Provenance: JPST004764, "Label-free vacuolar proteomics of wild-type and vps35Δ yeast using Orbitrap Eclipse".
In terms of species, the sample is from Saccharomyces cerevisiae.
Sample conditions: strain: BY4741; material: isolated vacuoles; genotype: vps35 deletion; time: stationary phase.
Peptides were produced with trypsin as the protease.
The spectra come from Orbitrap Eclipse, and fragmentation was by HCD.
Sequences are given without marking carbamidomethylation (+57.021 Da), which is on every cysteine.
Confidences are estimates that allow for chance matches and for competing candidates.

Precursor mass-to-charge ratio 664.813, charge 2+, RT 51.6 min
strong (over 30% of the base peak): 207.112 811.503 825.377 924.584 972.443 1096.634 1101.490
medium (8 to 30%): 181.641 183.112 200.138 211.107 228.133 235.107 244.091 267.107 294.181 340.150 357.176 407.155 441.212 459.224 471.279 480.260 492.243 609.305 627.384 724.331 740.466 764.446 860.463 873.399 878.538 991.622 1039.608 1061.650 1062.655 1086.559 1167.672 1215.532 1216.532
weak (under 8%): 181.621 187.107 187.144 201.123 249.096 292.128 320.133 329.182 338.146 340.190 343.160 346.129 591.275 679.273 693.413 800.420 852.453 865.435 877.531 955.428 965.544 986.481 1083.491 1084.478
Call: LNEFTDEWFK
Estimated confidence: 99%
Modifications: none; Chemical formula: C63H85N13O19; Monoisotopic mass: 1327.6085 Da; Share of listed intensity explained: 29%; Bond coverage: 8 of 9; Protein match: Nuclear protein STH1/NPS1 (STH1, P32597); Protein's organism: Saccharomyces cerevisiae; Residues whose order the peaks leave open: F9-K10
Peak assignments: {"y6": 825.377, "y7": 972.443, "y8": 1101.490, "b2": 228.133, "b3": 357.176, "y3": 480.260, "y2": 294.181, "y9 isotope": 1216.532, "y5": 724.331, "y9": 1215.532, "b2-NH3": 211.107, "b3-NH3": 340.150, "y4": 609.305, "a2": 200.138, "a3": 329.182}